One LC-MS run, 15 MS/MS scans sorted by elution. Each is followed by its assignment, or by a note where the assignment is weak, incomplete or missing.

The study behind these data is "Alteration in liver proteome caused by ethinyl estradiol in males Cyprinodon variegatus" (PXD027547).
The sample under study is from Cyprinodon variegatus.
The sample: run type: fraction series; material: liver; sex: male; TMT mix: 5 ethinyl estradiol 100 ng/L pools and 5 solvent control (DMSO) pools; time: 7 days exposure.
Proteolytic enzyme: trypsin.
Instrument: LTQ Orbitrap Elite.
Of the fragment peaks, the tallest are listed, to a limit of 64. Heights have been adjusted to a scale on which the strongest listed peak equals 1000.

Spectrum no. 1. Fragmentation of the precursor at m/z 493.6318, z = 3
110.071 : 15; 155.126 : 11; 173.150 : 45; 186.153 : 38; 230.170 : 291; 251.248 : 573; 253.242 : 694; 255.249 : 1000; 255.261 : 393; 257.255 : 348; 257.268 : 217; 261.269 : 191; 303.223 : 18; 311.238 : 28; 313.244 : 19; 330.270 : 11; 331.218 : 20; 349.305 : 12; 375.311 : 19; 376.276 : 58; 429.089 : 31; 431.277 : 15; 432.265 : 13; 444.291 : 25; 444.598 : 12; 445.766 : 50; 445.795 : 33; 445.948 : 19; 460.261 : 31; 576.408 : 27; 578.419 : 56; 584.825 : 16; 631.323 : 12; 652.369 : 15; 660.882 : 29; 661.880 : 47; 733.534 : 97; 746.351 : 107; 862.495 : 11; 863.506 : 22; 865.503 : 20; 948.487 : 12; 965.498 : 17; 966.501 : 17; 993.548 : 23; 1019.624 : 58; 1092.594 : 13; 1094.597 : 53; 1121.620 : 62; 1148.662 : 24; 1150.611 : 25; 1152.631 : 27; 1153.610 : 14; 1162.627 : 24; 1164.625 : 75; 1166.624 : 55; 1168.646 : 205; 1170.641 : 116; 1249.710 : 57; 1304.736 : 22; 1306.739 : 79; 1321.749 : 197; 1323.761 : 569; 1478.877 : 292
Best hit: [TMT6plex]-TEGNDK[TMT6plex]K[TMT6plex] [very likely]
Ions assigned: 376.28 -> y1+ +K[TMT6plex] | 733.53 -> y2+ +K[TMT6plex] | 1019.62 -> y5+ +GND | 1148.66 -> y6+ +E | 331.22 -> b1+ +[TMT6plex]-T | 460.26 -> b2+ +E | 631.32 -> b4+ +GN | 746.35 -> b5+ +D | 303.22 -> a1+ | 432.27 -> a2+ | 1478.88 -> parent+ | 230.17 -> cleaved tag

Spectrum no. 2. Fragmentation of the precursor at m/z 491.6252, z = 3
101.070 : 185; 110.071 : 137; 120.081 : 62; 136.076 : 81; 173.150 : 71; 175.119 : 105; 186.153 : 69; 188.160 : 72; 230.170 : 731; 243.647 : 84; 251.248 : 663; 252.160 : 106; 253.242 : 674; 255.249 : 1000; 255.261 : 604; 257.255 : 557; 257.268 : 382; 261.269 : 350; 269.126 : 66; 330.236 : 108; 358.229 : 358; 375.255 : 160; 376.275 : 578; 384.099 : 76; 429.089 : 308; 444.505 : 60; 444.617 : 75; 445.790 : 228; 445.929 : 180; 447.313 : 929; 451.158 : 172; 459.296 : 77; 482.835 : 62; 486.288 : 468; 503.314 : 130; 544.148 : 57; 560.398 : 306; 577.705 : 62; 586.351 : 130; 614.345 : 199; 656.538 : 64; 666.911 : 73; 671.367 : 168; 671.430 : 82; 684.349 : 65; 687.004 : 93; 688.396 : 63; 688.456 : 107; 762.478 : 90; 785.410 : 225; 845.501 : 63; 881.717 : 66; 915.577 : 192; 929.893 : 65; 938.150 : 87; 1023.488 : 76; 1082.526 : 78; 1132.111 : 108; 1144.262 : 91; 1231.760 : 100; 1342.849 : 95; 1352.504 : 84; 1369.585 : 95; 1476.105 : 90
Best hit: [TMT6plex]-QQQGNQLAK[TMT6plex] [near certain]
Ions assigned: 376.28 -> y1+ +K[TMT6plex] | 447.31 -> y2+ +A | 560.40 -> y3+ +L | 688.46 -> y4+ +Q | 358.23 -> b1+ +[TMT6plex]-Q | 486.29 -> b2+ +Q | 614.35 -> b3+ +Q | 671.37 -> b4+ +G | 785.41 -> b5+ +N | 671.43 -> y4-NH3+ | 330.24 -> a1+ | 586.35 -> a3+ | 101.07 -> immonium Q | 230.17 -> cleaved tag

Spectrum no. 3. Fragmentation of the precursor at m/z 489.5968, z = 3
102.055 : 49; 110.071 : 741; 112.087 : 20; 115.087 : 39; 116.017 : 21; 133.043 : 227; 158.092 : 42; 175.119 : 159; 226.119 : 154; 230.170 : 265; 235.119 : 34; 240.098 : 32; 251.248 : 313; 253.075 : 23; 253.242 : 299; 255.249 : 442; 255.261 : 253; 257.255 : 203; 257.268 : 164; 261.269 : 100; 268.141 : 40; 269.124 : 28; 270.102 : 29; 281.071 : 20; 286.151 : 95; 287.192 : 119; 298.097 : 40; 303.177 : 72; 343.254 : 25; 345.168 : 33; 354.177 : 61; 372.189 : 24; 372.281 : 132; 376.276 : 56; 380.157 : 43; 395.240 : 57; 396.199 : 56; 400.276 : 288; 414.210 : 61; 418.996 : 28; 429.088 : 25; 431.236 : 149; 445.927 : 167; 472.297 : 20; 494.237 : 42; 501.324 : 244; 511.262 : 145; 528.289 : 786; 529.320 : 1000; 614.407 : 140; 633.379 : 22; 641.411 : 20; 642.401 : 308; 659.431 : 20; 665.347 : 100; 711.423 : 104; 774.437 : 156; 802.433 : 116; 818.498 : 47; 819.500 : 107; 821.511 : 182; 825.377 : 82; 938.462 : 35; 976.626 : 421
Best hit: [TMT6plex]-GLEIC[Carbamidomethyl]HPQQR [near certain]
Ions assigned: 175.12 -> y1+ +R | 303.18 -> y2+ +Q | 431.24 -> y3+ +Q | 528.29 -> y4+ +P | 665.35 -> y5+ +H | 825.38 -> y6+ +C[Carbamidomethyl] | 938.46 -> y7+ +I | 287.19 -> b1+ +[TMT6plex]-G | 400.28 -> b2+ +L | 529.32 -> b3+ +E | 642.40 -> b4+ +I | 802.43 -> b5+ +C[Carbamidomethyl] | 158.09 -> y1-NH3+ | 286.15 -> y2-NH3+ | 414.21 -> y3-NH3+ | 511.26 -> y4-NH3+ | 372.28 -> a2+ | 501.32 -> a3+ | 614.41 -> a4+ | 774.44 -> a5+ | 226.12 -> internal-PQ | 235.12 -> internal-HP | 270.10 -> internal-C[Carbamidomethyl]H-CO | 298.10 -> internal-C[Carbamidomethyl]H | 354.18 -> internal-PQQ | 102.06 -> immonium E | 110.07 -> immonium H | 112.09 -> immonium R-NH3 | 133.04 -> immonium C(cam) | 230.17 -> cleaved tag

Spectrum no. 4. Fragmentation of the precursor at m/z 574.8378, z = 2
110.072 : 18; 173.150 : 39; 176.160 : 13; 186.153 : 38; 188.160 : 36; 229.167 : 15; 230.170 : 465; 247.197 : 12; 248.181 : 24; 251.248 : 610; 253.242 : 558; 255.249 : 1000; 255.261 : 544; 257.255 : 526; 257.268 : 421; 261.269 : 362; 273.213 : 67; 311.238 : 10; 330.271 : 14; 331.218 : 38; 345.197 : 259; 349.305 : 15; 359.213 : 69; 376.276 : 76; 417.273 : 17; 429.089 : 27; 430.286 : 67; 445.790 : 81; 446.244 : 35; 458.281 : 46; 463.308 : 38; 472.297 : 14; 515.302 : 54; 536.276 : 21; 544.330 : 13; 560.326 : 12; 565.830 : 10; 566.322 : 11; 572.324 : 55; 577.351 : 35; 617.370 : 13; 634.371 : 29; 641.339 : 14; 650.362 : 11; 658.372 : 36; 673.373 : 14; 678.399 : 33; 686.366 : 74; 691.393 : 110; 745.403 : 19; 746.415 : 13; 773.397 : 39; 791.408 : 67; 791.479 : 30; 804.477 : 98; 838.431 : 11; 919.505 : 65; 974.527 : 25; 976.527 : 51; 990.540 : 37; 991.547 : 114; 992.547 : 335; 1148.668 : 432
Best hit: [TMT6plex]-DLGGNSK[TMT6plex] [very likely]
Ions assigned: 376.28 -> y1+ +K[TMT6plex] | 463.31 -> y2+ +S | 577.35 -> y3+ +N | 634.37 -> y4+ +G | 691.39 -> y5+ +G | 804.48 -> y6+ +L | 345.20 -> b1+ +[TMT6plex]-D | 458.28 -> b2+ +L | 515.30 -> b3+ +G | 572.32 -> b4+ +G | 686.37 -> b5+ +N | 773.40 -> b6+ +S | 560.33 -> y3-NH3+ | 430.29 -> a2+ | 544.33 -> a4+ | 658.37 -> a5+ | 745.40 -> a6+ | 565.83 -> parent-H2O++ | 566.32 -> parent-NH3++ | 1148.67 -> parent+ | 230.17 -> cleaved tag

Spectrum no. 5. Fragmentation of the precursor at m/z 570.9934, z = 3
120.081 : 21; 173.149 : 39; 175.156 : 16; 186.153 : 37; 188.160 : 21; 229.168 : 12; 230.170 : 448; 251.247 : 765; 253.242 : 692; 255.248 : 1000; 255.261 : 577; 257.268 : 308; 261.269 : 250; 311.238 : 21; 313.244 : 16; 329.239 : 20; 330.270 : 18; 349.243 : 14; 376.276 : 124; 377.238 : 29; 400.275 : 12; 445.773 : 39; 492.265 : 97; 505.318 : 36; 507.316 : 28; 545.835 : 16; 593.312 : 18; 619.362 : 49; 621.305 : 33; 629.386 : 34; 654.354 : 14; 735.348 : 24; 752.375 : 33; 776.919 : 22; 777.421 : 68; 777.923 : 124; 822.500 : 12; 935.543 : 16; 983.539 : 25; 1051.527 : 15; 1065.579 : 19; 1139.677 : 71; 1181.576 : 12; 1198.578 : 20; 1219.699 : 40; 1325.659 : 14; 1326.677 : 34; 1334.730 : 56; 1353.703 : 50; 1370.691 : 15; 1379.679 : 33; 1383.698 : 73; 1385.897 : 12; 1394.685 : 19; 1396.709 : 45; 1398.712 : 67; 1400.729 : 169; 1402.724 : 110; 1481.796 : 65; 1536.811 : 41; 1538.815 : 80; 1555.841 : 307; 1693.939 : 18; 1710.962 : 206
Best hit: [TMT6plex]-FDENK[TMT6plex]NEK[TMT6plex] [very likely]
Ions assigned: 376.28 -> y1+ +K[TMT6plex] | 505.32 -> y2+ +E | 619.36 -> y3+ +N | 545.84 -> y5++ +NK[TMT6plex] | 1219.70 -> y6+ +E | 1334.73 -> y7+ +D | 377.24 -> b1+ +[TMT6plex]-F | 492.27 -> b2+ +D | 621.31 -> b3+ +E | 735.35 -> b4+ +N | 349.24 -> a1+ | 593.31 -> a3+ | 1710.96 -> parent+ | 120.08 -> immonium F | 230.17 -> cleaved tag

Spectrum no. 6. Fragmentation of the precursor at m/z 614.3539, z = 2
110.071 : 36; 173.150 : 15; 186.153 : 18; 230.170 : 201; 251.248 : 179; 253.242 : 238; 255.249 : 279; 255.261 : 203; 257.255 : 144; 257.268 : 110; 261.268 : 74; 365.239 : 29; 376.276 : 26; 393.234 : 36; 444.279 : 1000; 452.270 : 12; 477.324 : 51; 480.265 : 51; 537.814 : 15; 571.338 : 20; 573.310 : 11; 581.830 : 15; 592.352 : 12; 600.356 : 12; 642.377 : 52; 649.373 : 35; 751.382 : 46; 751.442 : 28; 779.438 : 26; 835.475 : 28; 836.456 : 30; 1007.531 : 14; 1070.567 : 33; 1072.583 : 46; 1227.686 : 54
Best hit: [TMT6plex]-YSVGDTK[TMT6plex] [very likely]
Ions assigned: 376.28 -> y1+ +K[TMT6plex] | 477.32 -> y2+ +T | 592.35 -> y3+ +D | 649.37 -> y4+ +G | 835.48 -> y6+ +SV | 393.23 -> b1+ +[TMT6plex]-Y | 480.27 -> b2+ +S | 751.38 -> b5+ +VGD | 365.24 -> a1+ | 452.27 -> a2+ | 230.17 -> cleaved tag

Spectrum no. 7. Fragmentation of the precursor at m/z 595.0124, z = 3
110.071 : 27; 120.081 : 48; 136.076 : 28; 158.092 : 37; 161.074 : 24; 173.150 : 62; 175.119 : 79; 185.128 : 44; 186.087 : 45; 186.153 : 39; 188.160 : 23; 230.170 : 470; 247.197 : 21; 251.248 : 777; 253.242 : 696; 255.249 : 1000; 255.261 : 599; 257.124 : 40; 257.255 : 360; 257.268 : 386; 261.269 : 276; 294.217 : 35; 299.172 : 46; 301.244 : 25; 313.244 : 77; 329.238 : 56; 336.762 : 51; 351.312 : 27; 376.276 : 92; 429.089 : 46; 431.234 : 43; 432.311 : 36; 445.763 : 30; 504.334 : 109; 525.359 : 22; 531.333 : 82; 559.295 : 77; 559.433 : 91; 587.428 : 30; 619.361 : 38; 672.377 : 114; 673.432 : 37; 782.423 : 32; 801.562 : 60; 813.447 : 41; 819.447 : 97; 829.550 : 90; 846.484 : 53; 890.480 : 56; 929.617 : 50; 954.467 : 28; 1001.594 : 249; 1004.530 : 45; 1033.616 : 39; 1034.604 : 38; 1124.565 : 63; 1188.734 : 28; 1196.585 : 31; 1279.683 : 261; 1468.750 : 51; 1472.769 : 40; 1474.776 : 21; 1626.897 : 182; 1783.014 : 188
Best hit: [TMT6plex]-K[TMT6plex]LEGDYDQK[TMT6plex] [very likely]
Ions assigned: 376.28 -> y1+ +K[TMT6plex] | 504.33 -> y2+ +Q | 619.36 -> y3+ +D | 782.42 -> y4+ +Y | 954.47 -> y6+ +GD | 1196.59 -> y8+ +LE | 587.43 -> b1+ +[TMT6plex]-K[TMT6plex] | 294.22 -> b1++ | 829.55 -> b3+ +LE | 1001.59 -> b5+ +GD | 1279.68 -> b7+ +YD | 559.43 -> a1+ | 801.56 -> a3+ | 1783.01 -> parent+ | 136.08 -> immonium Y | 230.17 -> cleaved tag

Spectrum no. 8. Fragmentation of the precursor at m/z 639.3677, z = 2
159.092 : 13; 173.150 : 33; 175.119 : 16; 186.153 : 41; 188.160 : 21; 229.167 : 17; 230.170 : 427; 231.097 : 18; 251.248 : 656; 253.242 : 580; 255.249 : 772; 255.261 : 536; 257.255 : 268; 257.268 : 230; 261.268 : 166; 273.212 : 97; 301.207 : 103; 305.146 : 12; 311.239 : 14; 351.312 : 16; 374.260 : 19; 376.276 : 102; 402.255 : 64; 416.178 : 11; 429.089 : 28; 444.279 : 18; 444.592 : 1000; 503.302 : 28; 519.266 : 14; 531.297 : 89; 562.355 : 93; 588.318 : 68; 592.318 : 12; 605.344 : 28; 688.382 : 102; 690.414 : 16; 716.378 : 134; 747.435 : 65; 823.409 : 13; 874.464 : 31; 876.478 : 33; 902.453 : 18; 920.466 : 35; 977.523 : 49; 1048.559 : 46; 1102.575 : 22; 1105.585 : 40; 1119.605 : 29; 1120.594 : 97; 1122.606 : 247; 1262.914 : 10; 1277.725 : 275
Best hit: [TMT6plex]-ATEGQWK[TMT6plex] [very likely]
Ions assigned: 376.28 -> y1+ +K[TMT6plex] | 562.36 -> y2+ +W | 690.41 -> y3+ +Q | 747.44 -> y4+ +G | 876.48 -> y5+ +E | 977.52 -> y6+ +T | 301.21 -> b1+ +[TMT6plex]-A | 402.26 -> b2+ +T | 531.30 -> b3+ +E | 588.32 -> b4+ +G | 716.38 -> b5+ +Q | 902.45 -> b6+ +W | 273.21 -> a1+ | 374.26 -> a2+ | 503.30 -> a3+ | 688.38 -> a5+ | 874.46 -> a6+ | 1277.73 -> parent+ | 159.09 -> immonium W | 230.17 -> cleaved tag

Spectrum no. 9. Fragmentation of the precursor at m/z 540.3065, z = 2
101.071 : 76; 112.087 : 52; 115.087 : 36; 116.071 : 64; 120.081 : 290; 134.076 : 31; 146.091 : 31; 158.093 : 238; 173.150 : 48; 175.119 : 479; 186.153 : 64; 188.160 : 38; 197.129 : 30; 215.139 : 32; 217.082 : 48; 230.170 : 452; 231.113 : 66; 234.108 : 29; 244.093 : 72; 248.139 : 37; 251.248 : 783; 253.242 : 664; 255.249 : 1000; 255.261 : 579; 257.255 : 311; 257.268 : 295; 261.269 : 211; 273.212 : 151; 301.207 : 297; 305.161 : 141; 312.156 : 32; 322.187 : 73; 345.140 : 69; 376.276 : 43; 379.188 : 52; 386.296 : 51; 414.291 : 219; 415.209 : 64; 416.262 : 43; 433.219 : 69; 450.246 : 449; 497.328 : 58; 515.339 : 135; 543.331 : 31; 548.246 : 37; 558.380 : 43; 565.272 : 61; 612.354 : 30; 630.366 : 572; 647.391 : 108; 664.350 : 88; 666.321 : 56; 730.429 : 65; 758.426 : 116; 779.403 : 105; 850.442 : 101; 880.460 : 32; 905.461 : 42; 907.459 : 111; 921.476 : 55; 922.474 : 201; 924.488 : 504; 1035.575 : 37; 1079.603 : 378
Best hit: [TMT6plex]-AFTDQLR [likely]
Ions assigned: 175.12 -> y1+ +R | 416.26 -> y3+ +QL | 779.40 -> y6+ +FTD | 301.21 -> b1+ +[TMT6plex]-A | 664.35 -> b4+ +FTD | 158.09 -> y1-NH3+ | 273.21 -> a1+ | 1079.60 -> parent+ | 101.07 -> immonium Q | 112.09 -> immonium R-NH3 | 120.08 -> immonium F | 230.17 -> cleaved tag

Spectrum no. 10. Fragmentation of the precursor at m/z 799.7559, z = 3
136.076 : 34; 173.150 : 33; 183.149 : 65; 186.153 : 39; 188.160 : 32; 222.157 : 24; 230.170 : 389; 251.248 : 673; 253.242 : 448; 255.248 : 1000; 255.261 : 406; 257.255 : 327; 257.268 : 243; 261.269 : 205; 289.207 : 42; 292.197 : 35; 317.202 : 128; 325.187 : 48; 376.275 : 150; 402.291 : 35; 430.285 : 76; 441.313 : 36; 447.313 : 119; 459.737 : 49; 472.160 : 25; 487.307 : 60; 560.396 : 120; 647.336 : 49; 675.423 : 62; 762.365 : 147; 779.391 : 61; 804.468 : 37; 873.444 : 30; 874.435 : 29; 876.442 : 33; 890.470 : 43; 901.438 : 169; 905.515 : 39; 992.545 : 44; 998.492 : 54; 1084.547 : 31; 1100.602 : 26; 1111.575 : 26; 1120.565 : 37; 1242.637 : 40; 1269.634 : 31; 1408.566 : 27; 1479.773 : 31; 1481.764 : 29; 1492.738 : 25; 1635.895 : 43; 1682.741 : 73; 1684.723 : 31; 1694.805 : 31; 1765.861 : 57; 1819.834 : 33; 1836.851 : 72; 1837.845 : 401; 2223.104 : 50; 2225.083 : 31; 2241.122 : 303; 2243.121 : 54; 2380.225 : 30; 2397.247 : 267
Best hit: [TMT6plex]-SIGC[Carbamidomethyl]DRPINYSTEDLAK[TMT6plex] [near certain]
Ions assigned: 376.28 -> y1+ +K[TMT6plex] | 447.31 -> y2+ +A | 560.40 -> y3+ +L | 675.42 -> y4+ +D | 804.47 -> y5+ +E | 905.52 -> y6+ +T | 992.55 -> y7+ +S | 1635.90 -> y12+ | 317.20 -> b1+ +[TMT6plex]-S | 430.29 -> b2+ +I | 487.31 -> b3+ +G | 647.34 -> b4+ +C[Carbamidomethyl] | 762.37 -> b5+ +D | 459.74 -> b6++ +R | 1242.64 -> b9+ +PIN | 1492.74 -> b11+ +YS | 1837.85 -> b14+ +TED | 901.44 -> b6-NH3+ | 998.49 -> b7-NH3+ | 1111.58 -> b8-NH3+ | 1819.83 -> b14-H2O+ | 289.21 -> a1+ | 402.29 -> a2+ | 2397.25 -> parent+ | 325.19 -> internal-PIN | 136.08 -> immonium Y | 230.17 -> cleaved tag

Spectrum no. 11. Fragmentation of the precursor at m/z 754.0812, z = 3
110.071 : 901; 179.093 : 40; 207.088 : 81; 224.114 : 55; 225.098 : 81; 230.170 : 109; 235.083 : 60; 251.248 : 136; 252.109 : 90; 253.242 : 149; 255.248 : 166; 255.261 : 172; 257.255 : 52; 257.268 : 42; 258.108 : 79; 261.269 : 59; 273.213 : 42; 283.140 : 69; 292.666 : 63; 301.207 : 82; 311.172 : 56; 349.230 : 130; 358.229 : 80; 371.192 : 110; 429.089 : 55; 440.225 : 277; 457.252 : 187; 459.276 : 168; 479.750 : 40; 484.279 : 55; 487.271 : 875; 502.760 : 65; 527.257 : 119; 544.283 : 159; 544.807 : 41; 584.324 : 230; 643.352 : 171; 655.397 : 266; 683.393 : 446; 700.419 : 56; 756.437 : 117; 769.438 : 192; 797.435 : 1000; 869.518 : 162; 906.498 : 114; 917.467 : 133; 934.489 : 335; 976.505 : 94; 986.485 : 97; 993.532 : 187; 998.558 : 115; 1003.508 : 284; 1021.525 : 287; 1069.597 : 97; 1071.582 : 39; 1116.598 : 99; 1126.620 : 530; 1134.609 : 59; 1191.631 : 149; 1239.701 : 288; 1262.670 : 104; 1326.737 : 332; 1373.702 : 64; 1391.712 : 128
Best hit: [TMT6plex]-AGEPVNHSIGAELLVSPGQR [near certain]
Ions assigned: 457.25 -> y4+ | 544.28 -> y5+ +S | 643.35 -> y6+ +V | 756.44 -> y7+ +L | 869.52 -> y8+ +L | 998.56 -> y9+ +E | 1069.60 -> y10+ +A | 1126.62 -> y11+ +G | 1239.70 -> y12+ +I | 1326.74 -> y13+ +S | 301.21 -> b1+ +[TMT6plex]-A | 358.23 -> b2+ +G | 487.27 -> b3+ +E | 584.32 -> b4+ +P | 683.39 -> b5+ +V | 797.44 -> b6+ +N | 934.49 -> b7+ +H | 1021.53 -> b8+ +S | 1134.61 -> b9+ +I | 1191.63 -> b10+ +G | 1262.67 -> b11+ +A | 1391.71 -> b12+ +E | 440.23 -> y4-NH3+ | 527.26 -> y5-NH3+ | 917.47 -> b7-NH3+ | 1003.51 -> b8-H2O+ | 1116.60 -> b9-H2O+ | 1373.70 -> b12-H2O+ | 273.21 -> a1+ | 459.28 -> a3+ | 655.40 -> a5+ | 769.44 -> a6+ | 906.50 -> a7+ | 993.53 -> a8+ | 207.09 -> internal-HS-H2O | 224.11 -> internal-NH-CO | 225.10 -> internal-HS | 252.11 -> internal-NH | 258.11 -> internal-GAE | 283.14 -> internal-PGQ | 311.17 -> internal-PVN | 371.19 -> internal-IGAE | 110.07 -> immonium H | 230.17 -> cleaved tag

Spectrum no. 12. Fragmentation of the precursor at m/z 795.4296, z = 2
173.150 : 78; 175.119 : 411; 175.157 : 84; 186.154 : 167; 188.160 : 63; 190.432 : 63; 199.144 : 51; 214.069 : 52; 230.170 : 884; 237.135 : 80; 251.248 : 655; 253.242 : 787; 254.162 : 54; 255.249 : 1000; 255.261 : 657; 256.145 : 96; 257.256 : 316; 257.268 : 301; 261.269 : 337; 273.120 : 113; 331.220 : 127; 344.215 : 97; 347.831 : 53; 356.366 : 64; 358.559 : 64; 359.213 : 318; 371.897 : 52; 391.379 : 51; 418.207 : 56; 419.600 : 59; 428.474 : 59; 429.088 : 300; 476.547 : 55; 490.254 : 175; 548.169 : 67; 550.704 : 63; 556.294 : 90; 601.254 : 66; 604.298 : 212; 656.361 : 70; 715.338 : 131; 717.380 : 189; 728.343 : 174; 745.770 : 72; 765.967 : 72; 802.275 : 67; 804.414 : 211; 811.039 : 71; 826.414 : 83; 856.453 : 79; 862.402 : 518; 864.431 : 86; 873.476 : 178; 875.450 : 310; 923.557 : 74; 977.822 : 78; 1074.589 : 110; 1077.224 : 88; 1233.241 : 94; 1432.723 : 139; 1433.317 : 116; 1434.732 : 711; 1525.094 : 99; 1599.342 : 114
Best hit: [TMT6plex]-EMNISAVVVGADR [near certain]
Ions assigned: 175.12 -> y1+ +R | 418.21 -> y4+ +GAD | 873.48 -> y9+ | 359.21 -> b1+ +[TMT6plex]-E | 490.25 -> b2+ +M | 604.30 -> b3+ +N | 717.38 -> b4+ +I | 804.41 -> b5+ +S | 875.45 -> b6+ +A | 273.12 -> y2-NH3+ | 856.45 -> y9-NH3+ | 331.22 -> a1+ | 230.17 -> cleaved tag

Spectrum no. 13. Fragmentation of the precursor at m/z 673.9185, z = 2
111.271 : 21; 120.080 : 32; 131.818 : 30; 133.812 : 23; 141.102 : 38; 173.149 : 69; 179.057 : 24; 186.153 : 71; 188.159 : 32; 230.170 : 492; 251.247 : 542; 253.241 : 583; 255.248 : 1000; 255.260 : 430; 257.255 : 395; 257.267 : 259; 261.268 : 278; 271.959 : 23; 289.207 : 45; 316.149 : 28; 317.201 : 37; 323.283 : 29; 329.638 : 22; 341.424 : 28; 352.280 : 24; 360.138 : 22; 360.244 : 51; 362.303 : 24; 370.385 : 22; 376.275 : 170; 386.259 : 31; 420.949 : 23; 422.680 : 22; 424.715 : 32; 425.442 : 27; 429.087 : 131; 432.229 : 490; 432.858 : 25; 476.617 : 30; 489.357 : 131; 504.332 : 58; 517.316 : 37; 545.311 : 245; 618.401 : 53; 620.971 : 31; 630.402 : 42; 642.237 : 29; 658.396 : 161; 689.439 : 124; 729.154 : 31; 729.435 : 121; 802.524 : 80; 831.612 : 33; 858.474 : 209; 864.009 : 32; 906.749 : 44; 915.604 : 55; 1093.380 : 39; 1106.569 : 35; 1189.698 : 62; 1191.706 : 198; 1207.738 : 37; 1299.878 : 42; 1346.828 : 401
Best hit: [TMT6plex]-SDLIAEIK[TMT6plex] [near certain]
Ions assigned: 376.28 -> y1+ +K[TMT6plex] | 489.36 -> y2+ +I | 618.40 -> y3+ +E | 689.44 -> y4+ +A | 802.52 -> y5+ +I | 915.60 -> y6+ +L | 317.20 -> b1+ +[TMT6plex]-S | 432.23 -> b2+ +D | 545.31 -> b3+ +L | 658.40 -> b4+ +I | 729.44 -> b5+ +A | 858.47 -> b6+ +E | 289.21 -> a1+ | 517.32 -> a3+ | 630.40 -> a4+ | 1346.83 -> parent+ | 230.17 -> cleaved tag

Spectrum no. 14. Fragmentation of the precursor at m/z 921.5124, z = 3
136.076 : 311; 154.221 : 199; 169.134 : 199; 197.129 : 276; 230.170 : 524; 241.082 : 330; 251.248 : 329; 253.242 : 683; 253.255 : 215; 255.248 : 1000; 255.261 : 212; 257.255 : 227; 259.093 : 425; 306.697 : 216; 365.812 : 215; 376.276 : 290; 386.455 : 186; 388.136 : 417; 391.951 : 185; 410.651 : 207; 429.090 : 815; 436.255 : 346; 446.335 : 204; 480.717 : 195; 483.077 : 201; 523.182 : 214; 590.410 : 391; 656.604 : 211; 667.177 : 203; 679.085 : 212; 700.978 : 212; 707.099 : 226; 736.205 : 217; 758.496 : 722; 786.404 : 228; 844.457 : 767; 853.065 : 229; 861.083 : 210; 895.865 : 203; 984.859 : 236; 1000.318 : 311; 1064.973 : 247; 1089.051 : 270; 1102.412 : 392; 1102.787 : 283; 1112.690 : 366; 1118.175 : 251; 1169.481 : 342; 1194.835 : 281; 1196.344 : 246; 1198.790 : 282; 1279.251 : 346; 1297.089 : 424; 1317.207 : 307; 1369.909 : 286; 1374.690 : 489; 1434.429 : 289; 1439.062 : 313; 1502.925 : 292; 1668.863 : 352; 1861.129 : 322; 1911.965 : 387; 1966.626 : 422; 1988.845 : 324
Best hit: [Acetyl]-SEEVK[TMT6plex]QESVSLYPVSAPATLK[TMT6plex] [very likely]
Ions assigned: 376.28 -> y1+ +K[TMT6plex] | 590.41 -> y3+ +TL | 758.50 -> y5+ +PA | 1112.69 -> y9+ | 259.09 -> b2+ +[Acetyl]-SE | 388.14 -> b3+ +E | 844.46 -> b5+ +VK[TMT6plex] | 1374.69 -> b10+ | 241.08 -> b2-H2O+ | 136.08 -> immonium Y | 230.17 -> cleaved tag

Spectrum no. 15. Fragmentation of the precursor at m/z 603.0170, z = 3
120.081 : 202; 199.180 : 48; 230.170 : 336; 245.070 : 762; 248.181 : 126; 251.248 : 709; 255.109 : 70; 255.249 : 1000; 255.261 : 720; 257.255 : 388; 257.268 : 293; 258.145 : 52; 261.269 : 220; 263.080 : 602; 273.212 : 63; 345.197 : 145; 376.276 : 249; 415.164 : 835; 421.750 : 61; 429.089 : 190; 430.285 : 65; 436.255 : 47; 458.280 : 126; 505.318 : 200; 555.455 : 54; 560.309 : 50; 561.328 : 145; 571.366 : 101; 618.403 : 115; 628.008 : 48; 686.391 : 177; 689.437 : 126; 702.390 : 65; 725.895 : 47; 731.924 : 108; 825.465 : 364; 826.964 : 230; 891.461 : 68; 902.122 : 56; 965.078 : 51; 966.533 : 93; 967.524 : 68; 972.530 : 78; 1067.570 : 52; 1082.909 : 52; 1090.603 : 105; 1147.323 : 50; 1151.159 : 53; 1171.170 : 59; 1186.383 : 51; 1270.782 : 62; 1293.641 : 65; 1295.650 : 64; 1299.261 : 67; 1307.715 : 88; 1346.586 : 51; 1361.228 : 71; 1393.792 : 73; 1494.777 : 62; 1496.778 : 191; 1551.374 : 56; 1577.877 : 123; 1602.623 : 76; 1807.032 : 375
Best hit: [TMT6plex]-DLLDRFEALEK[TMT6plex] [near certain]
Ions assigned: 376.28 -> y1+ +K[TMT6plex] | 505.32 -> y2+ +E | 618.40 -> y3+ +L | 689.44 -> y4+ +A | 561.33 -> y7++ +RFE | 731.92 -> y10++ +LLD | 345.20 -> b1+ +[TMT6plex]-D | 458.28 -> b2+ +L | 571.37 -> b3+ +L | 686.39 -> b4+ +D | 421.75 -> b5++ +R | 825.47 -> b5-NH3+ | 972.53 -> b6-NH3+ | 430.29 -> a2+ | 1807.03 -> parent+ | 120.08 -> immonium F | 230.17 -> cleaved tag